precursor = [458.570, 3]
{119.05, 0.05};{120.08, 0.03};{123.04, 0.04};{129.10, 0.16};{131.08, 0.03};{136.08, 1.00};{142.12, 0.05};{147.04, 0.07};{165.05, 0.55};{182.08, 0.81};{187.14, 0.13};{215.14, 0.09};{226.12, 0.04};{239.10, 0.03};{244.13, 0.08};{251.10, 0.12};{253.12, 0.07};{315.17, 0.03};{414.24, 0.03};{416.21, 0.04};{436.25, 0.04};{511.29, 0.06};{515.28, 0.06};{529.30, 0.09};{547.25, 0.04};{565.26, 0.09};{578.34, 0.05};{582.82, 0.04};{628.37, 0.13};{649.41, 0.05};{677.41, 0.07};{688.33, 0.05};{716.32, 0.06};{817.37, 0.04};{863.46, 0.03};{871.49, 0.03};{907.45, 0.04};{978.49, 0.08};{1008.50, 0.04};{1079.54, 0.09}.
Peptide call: LTDKAVKDYSAY, confident
Bond coverage: 6 of 11; Protein: E3 ubiquitin-protein ligase UBR4 (UBR4, Q5T4S7); Protein positions: 5079-5090
Marked peaks: {"y1": 182.08, "y2": 253.12, "b2": 215.14, "b5": 529.30, "b6": 628.37, "b8": 871.49, "b8^2": 436.25, "b5-18": 511.29, "a2": 187.14, "internal DK": 244.13, "internal YS": 251.10, "internal DKA": 315.17, "internal DKAV": 414.24, "internal TDKA": 416.21, "imm Y": 136.08}

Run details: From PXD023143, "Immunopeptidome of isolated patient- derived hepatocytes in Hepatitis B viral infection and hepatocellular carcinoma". The sample originates from Homo sapiens. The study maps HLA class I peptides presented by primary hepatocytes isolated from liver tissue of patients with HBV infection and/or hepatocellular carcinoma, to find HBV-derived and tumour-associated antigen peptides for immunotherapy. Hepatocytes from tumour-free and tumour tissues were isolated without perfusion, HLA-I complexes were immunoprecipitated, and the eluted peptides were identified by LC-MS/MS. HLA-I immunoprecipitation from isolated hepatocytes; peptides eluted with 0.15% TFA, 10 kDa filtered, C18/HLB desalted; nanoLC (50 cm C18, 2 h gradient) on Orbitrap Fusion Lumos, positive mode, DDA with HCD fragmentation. Conditions of this sample: extract: HLA-I bound peptides (immunoprecipitation). No protease was added before measurement. Which instrument and fragmentation? Orbitrap Fusion Lumos and HCD.